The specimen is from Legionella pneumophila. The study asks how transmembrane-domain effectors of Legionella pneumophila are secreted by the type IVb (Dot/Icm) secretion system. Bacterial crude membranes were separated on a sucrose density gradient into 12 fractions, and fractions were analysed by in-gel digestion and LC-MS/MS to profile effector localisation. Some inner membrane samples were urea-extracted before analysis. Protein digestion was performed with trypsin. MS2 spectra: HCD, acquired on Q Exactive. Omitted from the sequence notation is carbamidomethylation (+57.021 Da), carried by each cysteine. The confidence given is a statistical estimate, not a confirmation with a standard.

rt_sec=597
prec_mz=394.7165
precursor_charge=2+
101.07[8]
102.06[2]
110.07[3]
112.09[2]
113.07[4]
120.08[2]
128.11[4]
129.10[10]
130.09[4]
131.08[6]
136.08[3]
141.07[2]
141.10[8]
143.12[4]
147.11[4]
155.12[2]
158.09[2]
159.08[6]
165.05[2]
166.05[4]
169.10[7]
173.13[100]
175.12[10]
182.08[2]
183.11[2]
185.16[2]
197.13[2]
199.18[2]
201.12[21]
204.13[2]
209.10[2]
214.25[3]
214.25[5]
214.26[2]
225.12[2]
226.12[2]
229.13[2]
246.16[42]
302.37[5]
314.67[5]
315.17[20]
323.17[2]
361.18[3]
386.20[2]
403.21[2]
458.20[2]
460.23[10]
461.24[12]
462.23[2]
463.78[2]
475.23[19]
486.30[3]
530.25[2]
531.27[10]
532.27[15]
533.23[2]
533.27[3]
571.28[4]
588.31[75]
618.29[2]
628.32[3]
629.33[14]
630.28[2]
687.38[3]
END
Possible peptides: {"TVINDAR": 0.99}
Elemental formula: C32H57N11O12
Error: -0.5 ppm
Intensity explained: 56%
Backbone bonds with an ion: 6 of 6
Observed mass: 787.418 Da
Residues whose order the peaks leave open: none
Ions assigned:
173.13  a2
588.31  y5
246.16  y2
201.12  b2
475.23  y4
175.12  y1
571.28  y5-17
361.18  y3
687.38  y6
458.20  y4-17
229.13  y2-17
158.09  y1-17
183.11  b2-18
112.09  imm(R-17)